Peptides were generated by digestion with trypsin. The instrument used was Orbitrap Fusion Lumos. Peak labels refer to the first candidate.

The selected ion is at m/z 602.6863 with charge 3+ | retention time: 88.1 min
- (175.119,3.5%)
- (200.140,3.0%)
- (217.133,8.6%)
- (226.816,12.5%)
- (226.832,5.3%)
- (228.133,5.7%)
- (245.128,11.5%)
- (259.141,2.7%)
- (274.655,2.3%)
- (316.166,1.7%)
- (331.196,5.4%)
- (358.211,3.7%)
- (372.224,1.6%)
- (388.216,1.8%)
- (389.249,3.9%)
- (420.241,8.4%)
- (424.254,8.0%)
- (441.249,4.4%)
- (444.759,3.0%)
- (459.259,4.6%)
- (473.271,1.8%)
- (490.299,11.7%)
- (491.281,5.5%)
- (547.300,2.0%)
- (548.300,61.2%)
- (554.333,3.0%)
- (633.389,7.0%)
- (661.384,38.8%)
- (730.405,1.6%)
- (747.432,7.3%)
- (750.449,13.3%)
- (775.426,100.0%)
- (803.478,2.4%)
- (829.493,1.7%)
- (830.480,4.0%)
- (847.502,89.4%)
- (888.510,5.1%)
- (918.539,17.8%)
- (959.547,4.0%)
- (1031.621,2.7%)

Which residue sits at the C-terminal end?
That is arginine (R).

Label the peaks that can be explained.
* 175.119 = y1 +R
* 389.249 = y3 +LT
* 490.299 = y4 +T
* 750.449 = y6 +FI
* 847.502 = y7 +P
* 424.254 = y7^2
* 918.539 = y8 +A
* 1031.621 = y9 +I
* 420.241 = b1 +[TMTpro]-D
* 491.281 = b2 +A
* 548.300 = b3 +G
* 661.384 = b4 +L
* 775.426 = b5 +N
* 888.510 = b6 +I
* 959.547 = b7 +A
* 259.141 = y2-17
* 372.224 = y3-17
* 829.493 = y7-18
* 830.480 = y7-17
* 473.271 = b2-18
* 633.389 = a4
* 747.432 = a5
* 200.140 = int. LN-28
* 217.133 = int. PF-28
* 228.133 = int. LN
* 245.128 = int. PF
* 316.166 = int. APF
* 358.211 = int. PFI
* 459.259 = int. PFIT

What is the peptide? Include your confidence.
[TMTpro]-DAGLNIAPFITLTR (confidence 99%)